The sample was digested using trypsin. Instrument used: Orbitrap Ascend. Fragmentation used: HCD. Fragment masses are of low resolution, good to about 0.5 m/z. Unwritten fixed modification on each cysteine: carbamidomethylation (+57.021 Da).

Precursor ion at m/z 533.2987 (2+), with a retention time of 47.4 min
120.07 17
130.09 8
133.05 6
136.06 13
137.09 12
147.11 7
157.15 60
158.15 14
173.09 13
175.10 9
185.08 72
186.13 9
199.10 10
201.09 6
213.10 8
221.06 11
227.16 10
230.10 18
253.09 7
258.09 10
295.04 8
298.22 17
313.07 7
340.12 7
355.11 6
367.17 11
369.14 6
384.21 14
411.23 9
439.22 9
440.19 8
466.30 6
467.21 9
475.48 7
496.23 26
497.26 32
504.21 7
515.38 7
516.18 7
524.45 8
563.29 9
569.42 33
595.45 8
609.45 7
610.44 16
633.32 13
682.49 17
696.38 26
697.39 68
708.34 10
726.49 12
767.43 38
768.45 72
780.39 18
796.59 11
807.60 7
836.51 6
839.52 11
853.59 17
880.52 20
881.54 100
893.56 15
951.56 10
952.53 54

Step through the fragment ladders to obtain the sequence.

From precursor m/z 533.2987 and charge 2+, the neutral mass comes to 1064.583 Da.

y series, reading in from the C-terminus, initial value water plus a proton (19.018):
y? 298.22: +279.20 = a stretch that the mass alone does not identify
y? 411.23: +113.01 = L/I
y? 569.42: +158.19 = a gap consistent with A + S, or G + T
y? 682.49: +113.07 = L/I
y? 796.59: +114.10 = N
y? 853.59: +57.00 = G
Gap from the last y ion to MH+: 212.00 = a gap consistent with D + P, or L/I + V

From the N-terminus, the b series, with one proton (1.007) as its origin:
b2 213.10: +212.09 = a gap consistent with D + P, or L/I + V
b4 384.21: +171.11 = a gap consistent with G + N
b5 497.26: +113.05 = L/I
b? 768.45: +271.19 = a gap consistent with D + R
b? 881.54: +113.09 = L/I
Last b -> MH+ - H2O (whole peptide): 166.04 = a stretch that the mass alone does not identify

Reading, N- to C-terminus: [212.09]GNL[158.19]LL[166.04] (unresolved stretches are given as masses). Any L could be I.

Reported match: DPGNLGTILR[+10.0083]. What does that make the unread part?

The gap of 212.09 is DP, calculated 212.080.
The gap of 158.19 is GT, calculated 158.069.
The gap of 166.04 is R[+10.0083], calculated 166.109.
Total: 1064.585 Da calculated, 1064.583 Da from the precursor.

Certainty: near certain
Interpreted peaks: 298.22 (y2); 411.23 (y3); 569.42 (y5); 682.49 (y6); 796.59 (y7); 853.59 (y8); 213.10 (b2); 384.21 (b4); 497.26 (b5); 768.45 (b8); 881.54 (b9); 836.51 (y8-NH3); 253.09 (b3-NH3); 367.17 (b4-NH3); 185.08 (y1 or a2); 524.45 (parent-H2O²⁺)